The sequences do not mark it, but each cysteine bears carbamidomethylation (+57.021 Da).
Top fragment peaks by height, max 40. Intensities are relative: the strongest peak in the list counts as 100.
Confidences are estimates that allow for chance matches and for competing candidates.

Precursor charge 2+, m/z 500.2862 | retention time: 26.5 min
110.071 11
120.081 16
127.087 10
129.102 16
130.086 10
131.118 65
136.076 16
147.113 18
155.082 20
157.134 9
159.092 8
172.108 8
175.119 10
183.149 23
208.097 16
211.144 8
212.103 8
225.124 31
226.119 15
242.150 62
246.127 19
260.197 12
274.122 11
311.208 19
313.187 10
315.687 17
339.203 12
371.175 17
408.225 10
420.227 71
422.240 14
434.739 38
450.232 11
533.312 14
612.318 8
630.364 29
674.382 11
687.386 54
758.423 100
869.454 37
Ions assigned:
int. GP-28 127.087
y1-18 129.102
y1-17 130.086
y1 147.113
int. GP 155.082
int. PI-28 183.149
int. PI 211.144
b2-17 225.124
int. AGP 226.119
b2 242.150
int. IC-28 246.127
y2 260.197
int. IC 274.122
b3 313.187
y5^2 315.687
int. AGPI 339.203
int. PIC 371.175
y3 420.227
b5-17 450.232
y4 533.312
y5 630.364
y6 687.386
y7 758.423
y8-17 869.454
Ranked matches:
- IQAGPICIK: 99%
Mods: only the fixed ones | Formula: C44H78N12O12S | Precursor error: -0.4 ppm | Matched intensity: 70% | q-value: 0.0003

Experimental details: Enzyme used for proteolysis: trypsin. Source instrument: Q Exactive.